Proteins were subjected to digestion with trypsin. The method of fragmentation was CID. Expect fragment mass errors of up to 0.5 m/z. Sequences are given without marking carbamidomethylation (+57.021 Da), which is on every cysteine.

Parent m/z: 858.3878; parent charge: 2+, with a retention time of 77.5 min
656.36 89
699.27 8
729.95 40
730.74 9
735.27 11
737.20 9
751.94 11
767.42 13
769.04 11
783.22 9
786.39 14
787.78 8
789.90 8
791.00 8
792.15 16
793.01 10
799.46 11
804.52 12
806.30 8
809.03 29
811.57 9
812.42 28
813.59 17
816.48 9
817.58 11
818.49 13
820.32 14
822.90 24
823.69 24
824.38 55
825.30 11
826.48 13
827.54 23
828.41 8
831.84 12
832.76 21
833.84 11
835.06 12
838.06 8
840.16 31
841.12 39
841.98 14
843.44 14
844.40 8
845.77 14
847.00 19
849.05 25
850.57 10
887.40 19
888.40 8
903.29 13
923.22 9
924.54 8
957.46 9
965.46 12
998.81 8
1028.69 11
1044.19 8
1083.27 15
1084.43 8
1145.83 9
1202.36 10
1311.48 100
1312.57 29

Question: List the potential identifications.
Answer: GSLFPMCGMNLAFDR
P(correct): 99%

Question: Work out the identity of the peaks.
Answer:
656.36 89 y11++
699.27 8 ?
729.95 40 y12++
730.74 9 ?
735.27 11 y6
737.20 9 ?
751.94 11 ?
767.42 13 ?
769.04 11 ?
783.22 9 ?
786.39 14 y13++
787.78 8 ?
789.90 8 ?
791.00 8 ?
792.15 16 ?
793.01 10 ?
799.46 11 ?
804.52 12 ?
806.30 8 ?
809.03 29 ?
811.57 9 ?
812.42 28 ?
813.59 17 ?
816.48 9 ?
817.58 11 ?
818.49 13 ?
820.32 14 ?
822.90 24 ?
823.69 24 ?
824.38 55 ?
825.30 11 ?
826.48 13 ?
827.54 23 ?
828.41 8 ?
831.84 12 ?
832.76 21 ?
833.84 11 ?
835.06 12 ?
838.06 8 ?
840.16 31 ?
841.12 39 ?
841.98 14 ?
843.44 14 ?
844.40 8 ?
845.77 14 ?
847.00 19 ?
849.05 25 ?
850.57 10 ?
887.40 19 ?
888.40 8 ?
903.29 13 ?
923.22 9 ?
924.54 8 ?
957.46 9 ?
965.46 12 ?
998.81 8 ?
1028.69 11 ?
1044.19 8 ?
1083.27 15 ?
1084.43 8 ?
1145.83 9 ?
1202.36 10 ?
1311.48 100 y11
1312.57 29 y11 13C

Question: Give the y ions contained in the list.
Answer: y6, y11, y12 and y13.

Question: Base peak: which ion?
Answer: The peak at m/z 1311.48 belongs to y11, i.e. the last 11 residues (PMCGMNLAFDR), charge 1+.